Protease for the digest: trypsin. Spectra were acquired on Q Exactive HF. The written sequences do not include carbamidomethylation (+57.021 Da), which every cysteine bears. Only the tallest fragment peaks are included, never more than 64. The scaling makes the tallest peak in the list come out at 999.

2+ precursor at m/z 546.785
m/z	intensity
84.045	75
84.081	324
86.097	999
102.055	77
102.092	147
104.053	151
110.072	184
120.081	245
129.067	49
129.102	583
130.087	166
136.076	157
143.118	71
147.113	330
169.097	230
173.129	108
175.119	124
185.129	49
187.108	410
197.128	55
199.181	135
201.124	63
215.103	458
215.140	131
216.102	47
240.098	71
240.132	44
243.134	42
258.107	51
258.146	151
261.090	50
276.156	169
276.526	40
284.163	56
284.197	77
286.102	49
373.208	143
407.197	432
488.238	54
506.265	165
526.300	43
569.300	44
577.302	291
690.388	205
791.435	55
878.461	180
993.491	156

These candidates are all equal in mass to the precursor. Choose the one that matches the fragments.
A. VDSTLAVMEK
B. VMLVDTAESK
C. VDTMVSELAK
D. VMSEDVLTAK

Which one? A, VDSTLAVMEK. Matches among the b and y ions: 10 for A, 2 for B, 4 for C and 2 for D.

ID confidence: high, 99%
Ion assignments: 84.045 -> imm. E-H2O, 84.081 -> imm. K-NH3, 86.097 -> imm. L/I, 102.055 -> imm. E, 104.053 -> imm. M, 129.102 -> y1-H2O, 130.087 -> y1-NH3, 147.113 -> y1, 185.129 -> int LA, 187.108 -> a2, 197.128 -> int TL-H2O, 215.103 -> b2, 215.140 -> int TL, 258.146 -> y2-H2O, 261.090 -> int ME, 276.156 -> y2, 284.197 -> int LAV, 373.208 -> int STLA, 407.197 -> y3, 506.265 -> y4, 577.302 -> y5, 690.388 -> y6, 791.435 -> y7, 878.461 -> y8, 993.491 -> y9